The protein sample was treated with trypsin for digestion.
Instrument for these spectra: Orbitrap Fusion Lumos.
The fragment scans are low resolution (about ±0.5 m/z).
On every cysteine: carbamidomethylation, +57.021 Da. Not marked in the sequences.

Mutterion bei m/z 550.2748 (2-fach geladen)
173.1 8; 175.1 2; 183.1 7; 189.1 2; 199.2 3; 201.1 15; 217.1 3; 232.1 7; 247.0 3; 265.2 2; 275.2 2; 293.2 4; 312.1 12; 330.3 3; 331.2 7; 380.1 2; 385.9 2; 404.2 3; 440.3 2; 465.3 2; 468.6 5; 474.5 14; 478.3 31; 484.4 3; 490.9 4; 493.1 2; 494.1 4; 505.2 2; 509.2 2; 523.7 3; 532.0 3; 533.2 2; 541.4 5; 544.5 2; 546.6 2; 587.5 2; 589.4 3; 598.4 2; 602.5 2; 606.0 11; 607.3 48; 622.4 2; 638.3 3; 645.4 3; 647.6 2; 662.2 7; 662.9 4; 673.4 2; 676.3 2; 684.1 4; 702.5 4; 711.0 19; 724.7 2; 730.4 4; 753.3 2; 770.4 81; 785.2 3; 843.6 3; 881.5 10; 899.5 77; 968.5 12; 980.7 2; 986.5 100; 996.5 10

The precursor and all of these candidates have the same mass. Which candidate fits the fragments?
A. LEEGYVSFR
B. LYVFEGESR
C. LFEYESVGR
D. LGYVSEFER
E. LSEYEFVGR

E (LSEYEFVGR).

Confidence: 99%
What each peak is:
173.1  a2
175.1  y1
183.1  b2-H2O
201.1  b2
232.1  y2
312.1  b3-H2O
330.3  b3
331.2  y3
478.3  y4
541.4  precursor-H2O++
589.4  y5-H2O
607.3  y5
770.4  y6
881.5  y7-H2O
899.5  y7
968.5  y8-H2O
986.5  y8